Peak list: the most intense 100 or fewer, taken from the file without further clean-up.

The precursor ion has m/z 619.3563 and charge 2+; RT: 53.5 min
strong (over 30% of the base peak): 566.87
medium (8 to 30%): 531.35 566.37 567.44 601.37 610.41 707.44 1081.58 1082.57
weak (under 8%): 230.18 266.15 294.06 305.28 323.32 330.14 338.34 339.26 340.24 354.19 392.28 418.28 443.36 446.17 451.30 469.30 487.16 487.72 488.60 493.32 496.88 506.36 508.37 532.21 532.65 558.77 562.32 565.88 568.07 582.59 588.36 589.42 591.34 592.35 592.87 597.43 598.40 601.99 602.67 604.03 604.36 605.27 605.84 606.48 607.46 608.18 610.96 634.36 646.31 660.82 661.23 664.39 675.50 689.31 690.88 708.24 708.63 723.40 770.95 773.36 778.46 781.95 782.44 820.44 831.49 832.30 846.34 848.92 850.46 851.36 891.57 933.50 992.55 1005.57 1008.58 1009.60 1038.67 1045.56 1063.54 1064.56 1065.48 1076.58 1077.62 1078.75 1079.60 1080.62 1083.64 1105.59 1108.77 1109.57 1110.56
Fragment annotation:
y5 531.35
b4 707.44
b5 778.46
b6 891.57
b8-H2O 1045.56
precursor-H2O++ 610.41
y5 13C 532.21
Candidate sequences:
1) [TMTpro]-STVDALTAR, probability 0.99
PTMs: a TMTpro tag on the N-terminus | Calculated mass: 1236.6999 Da | Precursor mass error: -1.5 ppm | Cleavages seen: 3 of 8 | Organism: Streptomyces formicae | Observed mass: 1236.698 Da | Residues whose order the peaks leave open: S1-D4, T7-R9

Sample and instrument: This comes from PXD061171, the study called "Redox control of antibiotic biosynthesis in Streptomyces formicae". Biological source: Streptomyces formicae. Recorded for this sample: material: whole-cell biomass; medium: SFM agar; time: 5 days growth. The peptides result from digestion with trypsin. Run on Orbitrap Eclipse, fragmented with CID. Fragments were measured at unit resolution, so match them within 0.5 m/z.